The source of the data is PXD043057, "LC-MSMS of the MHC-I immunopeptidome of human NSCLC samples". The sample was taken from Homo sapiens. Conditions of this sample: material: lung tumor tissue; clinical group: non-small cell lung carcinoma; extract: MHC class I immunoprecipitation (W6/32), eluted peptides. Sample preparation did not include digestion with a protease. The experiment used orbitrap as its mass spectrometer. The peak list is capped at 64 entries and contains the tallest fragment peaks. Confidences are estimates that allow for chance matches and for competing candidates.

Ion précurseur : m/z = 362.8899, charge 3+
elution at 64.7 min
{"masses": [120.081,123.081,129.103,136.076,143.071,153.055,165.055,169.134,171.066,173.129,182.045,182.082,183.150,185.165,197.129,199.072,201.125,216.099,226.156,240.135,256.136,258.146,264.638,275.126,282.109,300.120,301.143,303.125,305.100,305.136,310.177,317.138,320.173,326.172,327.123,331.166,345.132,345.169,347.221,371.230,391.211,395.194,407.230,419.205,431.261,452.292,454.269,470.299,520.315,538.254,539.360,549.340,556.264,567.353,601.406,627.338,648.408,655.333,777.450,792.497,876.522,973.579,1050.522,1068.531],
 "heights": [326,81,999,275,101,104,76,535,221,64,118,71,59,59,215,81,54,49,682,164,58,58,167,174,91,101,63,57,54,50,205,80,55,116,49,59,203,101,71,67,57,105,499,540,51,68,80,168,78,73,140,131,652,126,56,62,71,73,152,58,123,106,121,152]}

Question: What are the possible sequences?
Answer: LPVEKLPKY (prob. 99%)

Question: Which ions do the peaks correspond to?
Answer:
182.082	y1
310.177	y2
407.230	y3
520.315	y4
648.408	y5
777.450	y6
876.522	y7
973.579	y8
567.353	b5
549.340	b5-18
183.150	a2
539.360	a5
136.076	imm Y